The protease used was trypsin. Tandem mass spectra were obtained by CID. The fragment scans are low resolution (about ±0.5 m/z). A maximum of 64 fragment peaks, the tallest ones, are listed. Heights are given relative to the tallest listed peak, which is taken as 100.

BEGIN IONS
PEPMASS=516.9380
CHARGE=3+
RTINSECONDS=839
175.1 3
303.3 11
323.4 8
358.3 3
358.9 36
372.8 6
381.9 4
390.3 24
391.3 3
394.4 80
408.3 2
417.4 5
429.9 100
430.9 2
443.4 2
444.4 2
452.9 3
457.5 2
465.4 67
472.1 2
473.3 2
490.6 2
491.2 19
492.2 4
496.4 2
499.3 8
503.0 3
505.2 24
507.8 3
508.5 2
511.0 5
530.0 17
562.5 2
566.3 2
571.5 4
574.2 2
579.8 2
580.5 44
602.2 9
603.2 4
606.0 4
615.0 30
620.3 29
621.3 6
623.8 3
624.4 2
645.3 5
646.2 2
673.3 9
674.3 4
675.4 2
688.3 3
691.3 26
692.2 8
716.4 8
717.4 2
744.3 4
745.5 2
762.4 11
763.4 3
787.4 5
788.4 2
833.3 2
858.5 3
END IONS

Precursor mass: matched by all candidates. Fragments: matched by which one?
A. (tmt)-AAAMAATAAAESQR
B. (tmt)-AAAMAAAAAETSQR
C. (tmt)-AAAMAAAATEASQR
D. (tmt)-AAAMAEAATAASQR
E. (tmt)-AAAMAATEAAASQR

Option B: (tmt)-AAAMAAAAAETSQR. Matching b and y ions: 11 for A, 18 for B, 16 for C, 8 for D and 12 for E.

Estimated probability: 0.99
Labelled peaks: y1 = 175.1; y2 = 303.3; b5(2+) = 323.4; b6(2+) = 358.9; y3 = 390.3; y3 isotope = 391.3; b7(2+) = 394.4; y8(2+) = 417.4; b8(2+) = 429.9; b3 = 443.4; y9(2+) = 452.9; b9(2+) = 465.4; y4 = 491.2; y4 isotope = 492.2; b10(2+) = 530.0; b4 = 574.2; b11(2+) = 580.5; y5-18 = 602.2; y5-18 isotope = 603.2; b12-18(2+) = 615.0; y5 = 620.3; y5 isotope = 621.3; b12(2+) = 623.8; b5 = 645.3; b5 isotope = 646.2; y6-18 = 673.3; y6 = 691.3; y6 isotope = 692.2; b6 = 716.4; b6 isotope = 717.4; y7-18 = 744.3; y7-18 isotope = 745.5; y7 = 762.4; y7 isotope = 763.4; b7 = 787.4; b7 isotope = 788.4; y8 = 833.3; b8 = 858.5